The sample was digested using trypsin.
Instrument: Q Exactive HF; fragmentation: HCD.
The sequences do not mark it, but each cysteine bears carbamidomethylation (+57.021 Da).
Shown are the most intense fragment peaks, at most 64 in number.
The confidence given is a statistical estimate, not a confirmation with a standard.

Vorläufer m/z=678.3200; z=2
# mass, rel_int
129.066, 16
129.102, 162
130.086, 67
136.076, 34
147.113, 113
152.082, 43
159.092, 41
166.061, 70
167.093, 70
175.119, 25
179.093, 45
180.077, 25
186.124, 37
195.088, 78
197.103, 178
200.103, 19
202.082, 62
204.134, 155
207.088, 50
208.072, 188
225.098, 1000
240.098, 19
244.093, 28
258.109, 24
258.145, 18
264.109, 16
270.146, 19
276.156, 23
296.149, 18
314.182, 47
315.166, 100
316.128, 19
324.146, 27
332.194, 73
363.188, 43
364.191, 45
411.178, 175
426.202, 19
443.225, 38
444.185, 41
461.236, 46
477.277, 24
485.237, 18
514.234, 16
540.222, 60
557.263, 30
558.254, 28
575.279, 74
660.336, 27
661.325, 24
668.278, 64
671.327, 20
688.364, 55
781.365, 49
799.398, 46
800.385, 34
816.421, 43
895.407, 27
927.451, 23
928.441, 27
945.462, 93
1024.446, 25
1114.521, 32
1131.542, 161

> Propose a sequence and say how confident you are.
SHWEQLNEQGK (0.99)

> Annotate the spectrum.
225.10 (b_2), 197.10 (a_2), 411.18 (b_3), 129.10 (y_1-H2O), 1131.54 (y_9), 204.13 (y_2), 147.11 (y_1), 315.17 (y_3-NH3), 945.46 (y_8), 575.28 (y_5), 332.19 (y_3), 130.09 (y_1-NH3), 668.28 (b_5), 540.22 (b_4), 688.36 (y_6), 207.09 (b_2-H2O), 781.37 (b_6), 314.18 (y_3-H2O), 799.40 (y_7-NH3), 461.24 (y_4), 816.42 (y_7), 444.19 (internal WEQ), 159.09 (immonium W), 443.23 (y_4-H2O), 186.12 (y_2-H2O), 1114.52 (y_9-NH3), 557.26 (y_5-H2O), 244.09 (internal NE), 558.25 (y_5-NH3), 895.41 (b_7), 324.15 (internal HW), 928.44 (y_8-NH3), 1024.45 (b_8), 258.11 (internal EQ), 927.45 (y_8-H2O), 240.10 (internal EQ-H2O), 316.13 (internal WE), 485.24 (internal EQLN), 296.15 (internal HW-CO)

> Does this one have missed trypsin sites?
None were missed.

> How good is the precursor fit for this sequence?
Error in ppm: -0.8 (calculated m/z 678.3206).

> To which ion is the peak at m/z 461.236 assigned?
That's y_4 at m/z 461.236, in other words the last 4 residues (EQGK), charge 1+.